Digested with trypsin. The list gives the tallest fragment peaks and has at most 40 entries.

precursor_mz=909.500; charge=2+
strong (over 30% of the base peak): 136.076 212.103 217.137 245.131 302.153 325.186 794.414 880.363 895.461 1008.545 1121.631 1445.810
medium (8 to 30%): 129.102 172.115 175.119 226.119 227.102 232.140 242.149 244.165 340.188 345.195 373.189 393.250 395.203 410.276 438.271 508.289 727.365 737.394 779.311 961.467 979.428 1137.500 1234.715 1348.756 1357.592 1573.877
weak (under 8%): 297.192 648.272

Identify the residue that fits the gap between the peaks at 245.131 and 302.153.
Gap: 57.022 | Match: glycine (G) | Residue mass: 57.021

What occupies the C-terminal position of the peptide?
Arginine [R].

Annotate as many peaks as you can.
136.076 imm(Y), 175.119 y1, 212.103 int. PN, 217.137 a2, 226.119 int. GAP, 232.140 y2, 242.149 int. QL, 245.131 b2, 302.153 b3, 325.186 int. PNL, 345.195 a4, 373.189 b4, 395.203 y3, 438.271 int. PNLL, 508.289 y4, 737.394 y6, 794.414 y7, 895.461 y8, 1008.545 y9, 1121.631 y10, 1234.715 y11, 1348.756 y12, 1445.810 y13, 1573.877 y15

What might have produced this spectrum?
#1 MLGAPNLLLTGTQLYGR - almost certain, 99%

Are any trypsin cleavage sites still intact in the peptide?
No.

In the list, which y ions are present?
y1, y2, y3, y4, y6, y7, y8, y9, y10, y11, y12, y13 and y15.

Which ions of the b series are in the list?
b2, b3 and b4.

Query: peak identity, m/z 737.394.
The peak at m/z 737.394 is y6: the last 6 residues (TQLYGR), charge 1+.